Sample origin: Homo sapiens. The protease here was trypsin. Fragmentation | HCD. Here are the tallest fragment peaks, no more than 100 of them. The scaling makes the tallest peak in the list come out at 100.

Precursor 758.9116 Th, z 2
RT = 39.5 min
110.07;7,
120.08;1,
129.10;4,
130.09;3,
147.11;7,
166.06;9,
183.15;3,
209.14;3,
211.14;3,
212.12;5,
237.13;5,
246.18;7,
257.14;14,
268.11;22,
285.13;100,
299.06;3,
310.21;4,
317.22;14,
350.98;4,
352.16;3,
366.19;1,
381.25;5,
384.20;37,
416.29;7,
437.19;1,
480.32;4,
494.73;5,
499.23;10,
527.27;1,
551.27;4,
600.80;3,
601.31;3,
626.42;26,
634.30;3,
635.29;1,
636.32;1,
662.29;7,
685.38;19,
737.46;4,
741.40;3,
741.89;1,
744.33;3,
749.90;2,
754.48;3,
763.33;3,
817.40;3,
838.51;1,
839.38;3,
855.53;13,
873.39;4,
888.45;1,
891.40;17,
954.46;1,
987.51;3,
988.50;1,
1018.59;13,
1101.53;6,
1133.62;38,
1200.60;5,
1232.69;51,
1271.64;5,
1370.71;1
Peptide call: FHVN(+0.98)YTQPLVAVK - confident, 99%
Modified residues: deamidation on N4
Chemical formula: C72H109N17O19
Error: +0.1 ppm
Protein match: Sodium/potassium-transporting ATPase subunit beta-2 (ATP1B2, P14415)
Location: 235-247
Protein's organism: Homo sapiens
Neutral mass: 1515.809 Da
Order not shown by the fragments: none
Fragment ions: 110.07 imm H, 120.08 imm F, 129.10 y1-H2O+, 130.09 y1-NH3+, 147.11 y1+, 183.15 internal-PL-CO, 209.14 internal-HV-CO, 211.14 internal-PL, 237.13 internal-HV, 246.18 y2+, 257.14 a2+, 285.13 b2+, 310.21 internal-PLV, 317.22 y3+, 352.16 internal-HVN(+0.98), 366.19 b3-H2O+, 381.25 internal-PLVA, 384.20 b3+, 416.29 y4+, 437.19 b7-H2O++, 480.32 internal-PLVAV, 494.73 b8++, 499.23 b4+, 551.27 b9++, 600.80 b10++, 601.31 b10++ iso1, 626.42 y6+, 634.30 a5+, 636.32 b11++, 662.29 b5+, 685.38 y12++, 749.90 parent-H2O++, 754.48 y7+, 763.33 b6+, 855.53 y8+, 873.39 b7-H2O+, 891.40 b7+, 1018.59 y9+, 1101.53 b9+, 1133.62 y10+, 1200.60 b10+, 1232.69 y11+, 1271.64 b11+, 1370.71 b12+